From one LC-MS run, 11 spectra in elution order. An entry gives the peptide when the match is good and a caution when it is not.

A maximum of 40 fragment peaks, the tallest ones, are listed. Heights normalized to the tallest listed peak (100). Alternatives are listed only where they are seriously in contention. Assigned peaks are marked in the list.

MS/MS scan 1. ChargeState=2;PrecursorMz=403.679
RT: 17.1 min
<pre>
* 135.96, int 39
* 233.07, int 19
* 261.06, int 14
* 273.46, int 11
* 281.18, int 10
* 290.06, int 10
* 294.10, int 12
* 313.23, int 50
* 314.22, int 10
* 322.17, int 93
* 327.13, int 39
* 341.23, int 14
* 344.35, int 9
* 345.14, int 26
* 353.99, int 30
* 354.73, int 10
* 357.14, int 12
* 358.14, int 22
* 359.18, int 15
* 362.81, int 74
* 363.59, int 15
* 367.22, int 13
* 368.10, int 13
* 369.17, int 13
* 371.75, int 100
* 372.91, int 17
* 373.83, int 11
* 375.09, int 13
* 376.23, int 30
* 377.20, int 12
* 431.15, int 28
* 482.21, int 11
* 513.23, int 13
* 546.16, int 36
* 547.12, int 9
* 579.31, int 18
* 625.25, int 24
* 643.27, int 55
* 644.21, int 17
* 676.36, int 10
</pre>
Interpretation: none found
Observed mass: 805.343 Da

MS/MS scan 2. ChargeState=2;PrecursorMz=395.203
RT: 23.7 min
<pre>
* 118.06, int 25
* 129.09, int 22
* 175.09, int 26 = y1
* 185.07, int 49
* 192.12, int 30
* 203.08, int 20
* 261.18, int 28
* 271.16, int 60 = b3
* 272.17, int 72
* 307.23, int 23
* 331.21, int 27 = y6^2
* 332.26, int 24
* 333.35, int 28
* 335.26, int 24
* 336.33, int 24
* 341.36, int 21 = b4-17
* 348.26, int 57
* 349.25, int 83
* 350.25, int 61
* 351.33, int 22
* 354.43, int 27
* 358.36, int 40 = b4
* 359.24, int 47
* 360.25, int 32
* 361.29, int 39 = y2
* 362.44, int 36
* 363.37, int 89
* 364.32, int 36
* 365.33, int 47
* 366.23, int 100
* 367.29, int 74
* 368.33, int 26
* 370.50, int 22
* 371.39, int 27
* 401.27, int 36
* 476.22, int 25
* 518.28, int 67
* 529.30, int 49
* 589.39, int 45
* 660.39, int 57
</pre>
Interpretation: QAASAWR (confidence 70%); else METGVPR (confidence 10%)
Observed mass: 788.391 Da

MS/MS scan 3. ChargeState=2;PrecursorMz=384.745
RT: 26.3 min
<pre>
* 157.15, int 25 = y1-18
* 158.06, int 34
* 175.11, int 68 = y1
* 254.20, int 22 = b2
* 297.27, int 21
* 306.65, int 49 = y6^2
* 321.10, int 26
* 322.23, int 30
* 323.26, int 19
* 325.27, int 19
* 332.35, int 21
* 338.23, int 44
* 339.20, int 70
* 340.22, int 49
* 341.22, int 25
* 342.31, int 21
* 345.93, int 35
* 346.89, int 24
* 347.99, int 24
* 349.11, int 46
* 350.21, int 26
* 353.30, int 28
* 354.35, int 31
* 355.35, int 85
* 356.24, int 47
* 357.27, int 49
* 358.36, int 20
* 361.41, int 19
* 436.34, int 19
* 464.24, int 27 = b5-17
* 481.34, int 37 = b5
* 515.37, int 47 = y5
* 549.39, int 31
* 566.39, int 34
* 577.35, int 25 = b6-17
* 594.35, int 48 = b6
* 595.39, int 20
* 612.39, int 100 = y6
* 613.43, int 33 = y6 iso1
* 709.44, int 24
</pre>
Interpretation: RPGGLLR (confidence 65%)
Observed mass: 767.475 Da

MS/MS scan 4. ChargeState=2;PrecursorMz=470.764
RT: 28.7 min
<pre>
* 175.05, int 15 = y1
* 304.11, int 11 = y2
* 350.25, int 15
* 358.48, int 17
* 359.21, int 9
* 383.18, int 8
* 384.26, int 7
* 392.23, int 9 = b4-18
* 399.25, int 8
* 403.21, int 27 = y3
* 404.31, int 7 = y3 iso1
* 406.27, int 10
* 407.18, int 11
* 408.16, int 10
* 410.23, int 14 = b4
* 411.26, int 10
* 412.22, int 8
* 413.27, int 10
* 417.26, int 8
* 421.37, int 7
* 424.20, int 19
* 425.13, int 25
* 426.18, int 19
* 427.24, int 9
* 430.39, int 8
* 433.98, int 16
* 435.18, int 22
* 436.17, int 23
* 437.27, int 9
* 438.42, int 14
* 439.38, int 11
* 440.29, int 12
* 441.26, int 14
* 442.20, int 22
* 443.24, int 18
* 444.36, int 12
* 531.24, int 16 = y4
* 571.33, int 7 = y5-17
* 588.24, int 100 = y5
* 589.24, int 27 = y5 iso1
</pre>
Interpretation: [-17.0265]-QLKGQVER (confidence 95%)
Matched intensity: 37% | Bond coverage: 5 of 7 | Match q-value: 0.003 | Protein match: Putative dynein heavy chain (TCDM_03950, V5BRY4) | Organism: Trypanosoma cruzi | Observed mass: 939.513 Da

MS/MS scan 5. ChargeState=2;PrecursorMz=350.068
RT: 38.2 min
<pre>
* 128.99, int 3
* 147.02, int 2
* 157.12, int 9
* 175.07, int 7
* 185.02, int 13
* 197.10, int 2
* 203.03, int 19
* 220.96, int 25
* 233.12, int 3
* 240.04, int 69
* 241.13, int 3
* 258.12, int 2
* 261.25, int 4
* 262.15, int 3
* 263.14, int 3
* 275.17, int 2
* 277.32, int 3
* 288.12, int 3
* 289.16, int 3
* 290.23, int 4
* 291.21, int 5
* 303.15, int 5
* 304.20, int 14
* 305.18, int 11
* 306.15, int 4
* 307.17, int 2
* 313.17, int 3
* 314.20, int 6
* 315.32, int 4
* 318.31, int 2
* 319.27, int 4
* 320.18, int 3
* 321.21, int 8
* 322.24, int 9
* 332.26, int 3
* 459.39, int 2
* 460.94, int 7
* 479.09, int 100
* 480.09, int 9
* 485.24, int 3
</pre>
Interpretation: unknown
Observed mass: 698.121 Da

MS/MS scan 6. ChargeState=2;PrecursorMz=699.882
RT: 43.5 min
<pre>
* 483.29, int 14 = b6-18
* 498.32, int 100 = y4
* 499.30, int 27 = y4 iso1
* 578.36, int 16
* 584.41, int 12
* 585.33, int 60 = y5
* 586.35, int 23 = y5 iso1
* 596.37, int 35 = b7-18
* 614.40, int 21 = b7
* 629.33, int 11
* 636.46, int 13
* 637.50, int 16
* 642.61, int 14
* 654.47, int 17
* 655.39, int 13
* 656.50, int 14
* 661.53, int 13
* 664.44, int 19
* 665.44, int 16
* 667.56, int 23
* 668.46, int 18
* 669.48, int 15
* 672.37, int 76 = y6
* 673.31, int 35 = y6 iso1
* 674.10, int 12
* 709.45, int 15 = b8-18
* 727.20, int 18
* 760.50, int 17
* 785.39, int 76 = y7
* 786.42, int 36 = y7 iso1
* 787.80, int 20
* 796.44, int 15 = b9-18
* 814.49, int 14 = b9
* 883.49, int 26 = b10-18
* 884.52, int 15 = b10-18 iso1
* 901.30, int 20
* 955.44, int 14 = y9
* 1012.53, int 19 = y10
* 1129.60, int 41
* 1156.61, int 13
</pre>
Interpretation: ITATGGILSSPPER (confidence 90%)
Matched intensity: 63% | Bond coverage: 6 of 13 | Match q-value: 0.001 | Protein match: Pre-mRNA-splicing factor Syf1-like N-terminal HAT-repeats domain-containing protein (TCDM_02917, V5B545) | Organism: Trypanosoma cruzi | Observed mass: 1397.749 Da

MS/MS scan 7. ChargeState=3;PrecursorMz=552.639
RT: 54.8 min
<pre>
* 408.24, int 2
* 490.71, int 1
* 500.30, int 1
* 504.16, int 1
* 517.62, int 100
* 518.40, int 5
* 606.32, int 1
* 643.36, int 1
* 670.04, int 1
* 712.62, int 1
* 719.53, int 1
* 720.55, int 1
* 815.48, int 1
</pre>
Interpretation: not identified
Observed mass: 1654.895 Da

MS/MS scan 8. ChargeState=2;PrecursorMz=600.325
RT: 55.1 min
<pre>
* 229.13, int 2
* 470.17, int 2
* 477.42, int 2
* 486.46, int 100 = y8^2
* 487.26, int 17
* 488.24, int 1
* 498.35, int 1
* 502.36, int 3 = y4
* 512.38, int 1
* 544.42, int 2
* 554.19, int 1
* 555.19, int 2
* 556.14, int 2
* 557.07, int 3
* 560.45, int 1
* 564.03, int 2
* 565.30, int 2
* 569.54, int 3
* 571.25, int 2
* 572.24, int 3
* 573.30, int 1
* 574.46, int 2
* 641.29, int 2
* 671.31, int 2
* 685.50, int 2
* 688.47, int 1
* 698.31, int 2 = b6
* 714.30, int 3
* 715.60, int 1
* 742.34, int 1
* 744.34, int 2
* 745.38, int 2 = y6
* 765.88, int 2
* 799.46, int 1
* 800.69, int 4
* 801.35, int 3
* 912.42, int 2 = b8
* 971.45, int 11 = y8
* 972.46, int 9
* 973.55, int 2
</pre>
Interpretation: VEPEGWTLLR (confidence 90%)
Matched intensity: 57% | Bond coverage: 4 of 9 | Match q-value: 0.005 | Protein match: Acyl-CoA thioesterase (TCDM_00720, V5BBF0) | Organism: Trypanosoma cruzi | Observed mass: 1198.635 Da

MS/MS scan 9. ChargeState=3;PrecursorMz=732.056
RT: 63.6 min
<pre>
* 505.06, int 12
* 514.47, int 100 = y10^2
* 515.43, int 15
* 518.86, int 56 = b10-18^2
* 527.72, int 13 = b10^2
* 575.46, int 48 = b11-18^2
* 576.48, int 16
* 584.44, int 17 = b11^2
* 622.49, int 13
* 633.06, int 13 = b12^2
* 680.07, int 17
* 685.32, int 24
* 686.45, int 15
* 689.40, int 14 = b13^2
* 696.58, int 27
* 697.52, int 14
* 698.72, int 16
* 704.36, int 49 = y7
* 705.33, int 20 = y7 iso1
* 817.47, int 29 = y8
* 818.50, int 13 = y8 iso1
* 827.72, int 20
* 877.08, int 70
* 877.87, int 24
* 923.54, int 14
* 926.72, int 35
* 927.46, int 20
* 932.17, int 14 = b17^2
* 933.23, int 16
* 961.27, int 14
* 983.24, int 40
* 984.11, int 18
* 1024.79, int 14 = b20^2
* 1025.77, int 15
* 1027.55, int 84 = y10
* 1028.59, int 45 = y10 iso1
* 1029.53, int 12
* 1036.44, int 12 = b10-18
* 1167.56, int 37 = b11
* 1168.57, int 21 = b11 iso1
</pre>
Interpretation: AISMAMHNPTLPLLC[+57.0215]IVGGAK (confidence 90%)
Matched intensity: 56% | Bond coverage: 7 of 20 | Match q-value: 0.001 | Protein match: Phosphoglycerate kinase (TCDM_02085, V5BX24) | Organism: Trypanosoma cruzi | Observed mass: 2193.146 Da

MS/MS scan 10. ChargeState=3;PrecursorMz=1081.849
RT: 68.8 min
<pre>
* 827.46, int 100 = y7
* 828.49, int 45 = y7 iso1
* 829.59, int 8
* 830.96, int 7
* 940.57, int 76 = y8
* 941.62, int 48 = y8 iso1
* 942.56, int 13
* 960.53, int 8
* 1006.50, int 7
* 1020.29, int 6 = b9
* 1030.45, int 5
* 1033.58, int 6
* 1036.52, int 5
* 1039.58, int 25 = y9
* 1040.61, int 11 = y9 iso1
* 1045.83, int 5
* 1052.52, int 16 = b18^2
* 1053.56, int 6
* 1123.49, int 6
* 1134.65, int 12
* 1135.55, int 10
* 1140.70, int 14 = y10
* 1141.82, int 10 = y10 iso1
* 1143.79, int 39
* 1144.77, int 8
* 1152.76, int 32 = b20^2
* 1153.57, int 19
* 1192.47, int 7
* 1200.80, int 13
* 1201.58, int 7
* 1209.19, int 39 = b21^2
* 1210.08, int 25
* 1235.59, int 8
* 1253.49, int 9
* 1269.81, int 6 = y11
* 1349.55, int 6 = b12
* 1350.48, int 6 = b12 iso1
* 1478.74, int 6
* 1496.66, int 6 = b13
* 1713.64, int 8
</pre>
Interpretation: EGDTFQRGEDVDFYADEETVLPLTVELR (confidence 90%)
Matched intensity: 64% | Bond coverage: 8 of 27 | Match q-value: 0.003 | Protein match: Uncharacterized protein (TCDM_01305, V5BUH4) | Organism: Trypanosoma cruzi | Observed mass: 3242.525 Da

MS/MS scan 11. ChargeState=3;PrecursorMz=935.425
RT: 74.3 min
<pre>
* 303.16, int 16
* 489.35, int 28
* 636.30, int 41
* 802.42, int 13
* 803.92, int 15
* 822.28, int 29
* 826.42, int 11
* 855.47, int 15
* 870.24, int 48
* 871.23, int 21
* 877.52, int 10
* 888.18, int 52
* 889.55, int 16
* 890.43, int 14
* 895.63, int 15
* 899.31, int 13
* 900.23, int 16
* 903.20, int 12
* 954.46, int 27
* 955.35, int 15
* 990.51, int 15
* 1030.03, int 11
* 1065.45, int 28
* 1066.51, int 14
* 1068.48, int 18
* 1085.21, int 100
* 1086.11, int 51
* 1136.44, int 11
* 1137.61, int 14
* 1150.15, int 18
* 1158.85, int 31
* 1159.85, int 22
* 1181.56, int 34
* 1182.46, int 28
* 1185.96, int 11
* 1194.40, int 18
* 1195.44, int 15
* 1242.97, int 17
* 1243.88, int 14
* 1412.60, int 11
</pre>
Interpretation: unidentified
Observed mass: 2803.253 Da

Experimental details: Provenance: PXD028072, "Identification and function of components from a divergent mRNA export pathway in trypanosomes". The sample is from Trypanosoma cruzi Dm28c. The study looks for protein interactors of the mRNA export factors TcSub2 and TceIF4AIII in Trypanosoma cruzi, to find new parts of the trypanosome mRNA maturation and export machinery. Each bait purification is paired with a wild-type control purification. Digestion was done with trypsin. The instrument was LTQ Orbitrap XL ETD. Low-resolution MS/MS; allow 0.5 m/z on fragment masses.